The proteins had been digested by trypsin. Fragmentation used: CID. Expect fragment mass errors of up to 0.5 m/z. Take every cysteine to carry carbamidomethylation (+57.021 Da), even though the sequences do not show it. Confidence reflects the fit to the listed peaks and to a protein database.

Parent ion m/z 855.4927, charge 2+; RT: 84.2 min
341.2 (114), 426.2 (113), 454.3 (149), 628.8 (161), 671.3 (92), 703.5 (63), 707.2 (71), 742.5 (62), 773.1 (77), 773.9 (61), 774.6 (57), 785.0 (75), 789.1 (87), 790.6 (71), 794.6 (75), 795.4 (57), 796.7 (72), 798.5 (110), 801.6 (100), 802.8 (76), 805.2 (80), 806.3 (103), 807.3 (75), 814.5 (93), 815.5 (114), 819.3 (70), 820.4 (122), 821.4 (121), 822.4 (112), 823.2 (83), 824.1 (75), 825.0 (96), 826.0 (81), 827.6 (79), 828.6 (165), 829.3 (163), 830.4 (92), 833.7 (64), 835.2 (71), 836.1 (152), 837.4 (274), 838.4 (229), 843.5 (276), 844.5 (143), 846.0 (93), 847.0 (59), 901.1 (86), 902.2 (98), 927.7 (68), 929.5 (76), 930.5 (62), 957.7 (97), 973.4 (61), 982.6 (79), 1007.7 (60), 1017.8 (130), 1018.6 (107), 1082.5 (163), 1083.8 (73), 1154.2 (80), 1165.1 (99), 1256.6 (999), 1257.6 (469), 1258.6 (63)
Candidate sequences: {"IIGGIPDDLLQLSSLR": "fairly confident, 90%"}
Modifications: none
Elemental formula: C76H132N20O24
Monoisotopic mass: 1708.9723 Da
Precursor error: -0.9 ppm
Share of listed intensity explained: 31%
Bond coverage: 5 of 15
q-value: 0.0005
Order taken from the database: P6-D8, Q11-R16
Fragment assignments: 703.5 y6, 929.5 y8, 1256.6 y11, 628.8 y11(2+), 742.5 y14(2+), 341.2 b4, 454.3 b5, 1007.7 b10, 798.5 y7-18, 426.2 a5, 1257.6 y11 iso1